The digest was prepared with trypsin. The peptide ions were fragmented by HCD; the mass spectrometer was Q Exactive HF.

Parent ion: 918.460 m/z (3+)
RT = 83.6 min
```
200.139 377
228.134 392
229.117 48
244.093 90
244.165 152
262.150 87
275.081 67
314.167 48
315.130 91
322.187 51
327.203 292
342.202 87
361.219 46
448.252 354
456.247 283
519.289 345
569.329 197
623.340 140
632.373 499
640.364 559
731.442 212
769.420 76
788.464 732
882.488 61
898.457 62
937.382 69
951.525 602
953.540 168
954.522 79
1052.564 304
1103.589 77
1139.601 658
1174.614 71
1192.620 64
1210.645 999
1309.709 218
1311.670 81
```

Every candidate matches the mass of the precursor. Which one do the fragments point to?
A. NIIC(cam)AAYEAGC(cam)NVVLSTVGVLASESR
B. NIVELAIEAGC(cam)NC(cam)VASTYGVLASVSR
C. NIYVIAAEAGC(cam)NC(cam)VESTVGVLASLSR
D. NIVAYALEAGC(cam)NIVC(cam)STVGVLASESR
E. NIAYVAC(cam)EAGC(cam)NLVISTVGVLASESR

B - NIVELAIEAGC(cam)NC(cam)VASTYGVLASVSR. Count the b and y ions that match: 2 for A, 19 for B, 2 for C, 3 for D and 2 for E.

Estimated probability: 0.99
Matched peaks: 262.150 -> y2+, 361.219 -> y3+, 448.252 -> y4+, 519.289 -> y5+, 632.373 -> y6+, 731.442 -> y7+, 788.464 -> y8+, 951.525 -> y9+, 1052.564 -> y10+, 1139.601 -> y11+, 1210.645 -> y12+, 1309.709 -> y13+, 228.134 -> b2+, 327.203 -> b3+, 456.247 -> b4+, 569.329 -> b5+, 640.364 -> b6+, 882.488 -> b8+, 953.540 -> b9+, 1192.620 -> y12-H2O+, 623.340 -> b6-NH3+, 200.139 -> a2+, 229.117 -> int(VE), 275.081 -> int(C(cam)N), 342.202 -> int(IVE)